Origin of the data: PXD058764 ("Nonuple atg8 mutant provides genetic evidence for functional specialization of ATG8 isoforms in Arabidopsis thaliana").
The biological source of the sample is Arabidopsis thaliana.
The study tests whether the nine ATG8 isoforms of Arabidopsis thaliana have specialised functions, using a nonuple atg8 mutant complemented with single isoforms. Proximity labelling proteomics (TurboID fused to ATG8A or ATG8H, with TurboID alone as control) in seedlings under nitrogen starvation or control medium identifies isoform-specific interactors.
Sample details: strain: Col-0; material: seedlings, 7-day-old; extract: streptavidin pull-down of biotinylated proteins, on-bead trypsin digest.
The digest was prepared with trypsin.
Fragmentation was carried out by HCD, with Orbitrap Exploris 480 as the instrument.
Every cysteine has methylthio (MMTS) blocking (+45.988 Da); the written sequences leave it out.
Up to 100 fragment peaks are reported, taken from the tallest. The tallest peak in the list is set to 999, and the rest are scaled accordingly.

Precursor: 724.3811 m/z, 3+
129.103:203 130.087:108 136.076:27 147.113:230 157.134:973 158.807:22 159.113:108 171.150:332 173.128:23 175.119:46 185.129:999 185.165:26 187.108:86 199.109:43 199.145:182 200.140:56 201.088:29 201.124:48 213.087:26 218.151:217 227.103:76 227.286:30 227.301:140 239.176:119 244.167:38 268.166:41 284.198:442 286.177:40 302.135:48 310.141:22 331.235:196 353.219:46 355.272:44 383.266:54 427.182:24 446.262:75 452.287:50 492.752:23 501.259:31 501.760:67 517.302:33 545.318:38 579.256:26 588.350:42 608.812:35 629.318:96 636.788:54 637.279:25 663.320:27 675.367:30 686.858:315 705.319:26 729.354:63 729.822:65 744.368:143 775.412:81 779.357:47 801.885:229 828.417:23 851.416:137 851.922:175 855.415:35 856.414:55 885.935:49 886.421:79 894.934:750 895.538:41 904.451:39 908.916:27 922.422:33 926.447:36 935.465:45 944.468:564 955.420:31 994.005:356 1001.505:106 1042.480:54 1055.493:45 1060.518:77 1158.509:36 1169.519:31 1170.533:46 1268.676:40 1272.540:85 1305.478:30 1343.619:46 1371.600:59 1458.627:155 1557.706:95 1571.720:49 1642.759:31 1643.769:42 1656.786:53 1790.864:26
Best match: AIVVSVDDGVRPNSNMADLAK
Certainty: 90%
Calculated monoisotopic mass: 2170.1052 Da
Mass error: +7.5 ppm
Explained intensity: 73%
Bonds covered: 14 of 20
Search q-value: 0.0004
Precursor neutral mass: 2170.121 Da
Ions assigned: 147.113: y1, 218.151: y2, 331.235: y3, 446.262: y4, 517.302: y5, 1060.518: y10, 608.812: y11(2+), 686.858: y13(2+), 744.368: y14(2+), 801.885: y15(2+), 851.416: y16(2+), 894.934: y17(2+), 944.468: y18(2+), 994.005: y19(2+), 185.129: b2, 284.198: b3, 383.266: b4, 129.103: y1-18, 130.087: y1-17, 200.140: y2-18, 201.124: y2-17, 885.935: y17-18(2+), 886.421: y17-17(2+), 935.465: y18-18(2+), 452.287: b5-18, 157.134: a2, 355.272: a4, 159.113: int(VS-28), 171.150: int(VV-28), 187.108: int(VS), 199.145: int(VV), 268.166: int(VVS-18), 286.177: int(VVS), 302.135: int(SVD), 851.922: y16(2+)+i